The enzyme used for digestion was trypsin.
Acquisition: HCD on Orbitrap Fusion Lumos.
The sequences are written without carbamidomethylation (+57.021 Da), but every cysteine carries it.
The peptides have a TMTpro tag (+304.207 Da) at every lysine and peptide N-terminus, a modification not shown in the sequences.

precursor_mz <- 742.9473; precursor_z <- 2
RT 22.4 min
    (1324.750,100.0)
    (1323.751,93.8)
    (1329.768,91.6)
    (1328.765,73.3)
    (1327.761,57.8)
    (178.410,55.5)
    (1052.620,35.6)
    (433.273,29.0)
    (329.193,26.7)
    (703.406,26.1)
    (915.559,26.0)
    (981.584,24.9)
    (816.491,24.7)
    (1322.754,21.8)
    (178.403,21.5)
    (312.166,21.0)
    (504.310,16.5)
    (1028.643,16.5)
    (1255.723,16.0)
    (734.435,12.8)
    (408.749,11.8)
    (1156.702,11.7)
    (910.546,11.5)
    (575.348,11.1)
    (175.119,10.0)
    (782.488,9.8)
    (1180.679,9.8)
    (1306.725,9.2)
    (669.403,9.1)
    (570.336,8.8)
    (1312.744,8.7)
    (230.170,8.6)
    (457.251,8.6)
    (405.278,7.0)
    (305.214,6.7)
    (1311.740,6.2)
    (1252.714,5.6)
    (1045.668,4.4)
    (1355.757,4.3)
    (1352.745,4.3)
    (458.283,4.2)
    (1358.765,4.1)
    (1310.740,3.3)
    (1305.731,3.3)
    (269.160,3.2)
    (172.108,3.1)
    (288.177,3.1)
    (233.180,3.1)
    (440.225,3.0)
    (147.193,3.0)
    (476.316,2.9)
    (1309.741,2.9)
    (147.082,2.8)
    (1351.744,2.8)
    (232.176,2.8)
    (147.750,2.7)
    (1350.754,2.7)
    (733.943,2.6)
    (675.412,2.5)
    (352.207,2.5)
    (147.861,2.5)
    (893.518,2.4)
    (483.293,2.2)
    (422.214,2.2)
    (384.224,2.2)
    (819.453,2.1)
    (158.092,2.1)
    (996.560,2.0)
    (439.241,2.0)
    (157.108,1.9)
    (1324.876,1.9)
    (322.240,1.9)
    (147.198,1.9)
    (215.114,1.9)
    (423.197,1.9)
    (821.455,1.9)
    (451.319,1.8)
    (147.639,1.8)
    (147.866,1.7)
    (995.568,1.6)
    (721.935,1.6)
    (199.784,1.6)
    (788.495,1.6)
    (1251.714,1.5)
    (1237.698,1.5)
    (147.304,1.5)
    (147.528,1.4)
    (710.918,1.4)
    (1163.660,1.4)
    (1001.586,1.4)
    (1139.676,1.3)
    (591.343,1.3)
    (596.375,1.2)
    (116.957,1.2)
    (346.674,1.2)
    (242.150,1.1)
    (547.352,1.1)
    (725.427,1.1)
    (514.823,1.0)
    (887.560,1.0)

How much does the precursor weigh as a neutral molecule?
1483.880 Da, found by subtracting 1.00728 from the m/z and multiplying the difference by 2.

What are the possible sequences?
1. QAAQLVLQPGR (0.99)

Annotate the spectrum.
1052.620: y10
433.273: b1
329.193: y3
703.406: b4
915.559: b6
981.584: y9
816.491: b5
312.166: y3-17
504.310: b2
1028.643: b7
734.435: p-17^2
1156.702: b8
910.546: y8
575.348: b3
175.119: y1
782.488: y7
669.403: y6
570.336: y5
457.251: y4
405.278: a1
305.214: cleaved tag
440.225: y4-17
476.316: a2
733.943: p-18^2
675.412: a4
893.518: y8-17
384.224: int(AAQL)
158.092: y1-17
439.241: y4-18
157.108: y1-18
215.114: y2-17
788.495: a5
1139.676: b8-17
547.352: a3
887.560: a6

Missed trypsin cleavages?
No, none.

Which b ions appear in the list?
b1, b2, b3, b4, b5, b6, b7 and b8.

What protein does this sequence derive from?
FHF complex subunit HOOK-interacting protein 1B (FHIP1B, Q8N612), residues 876 to 886.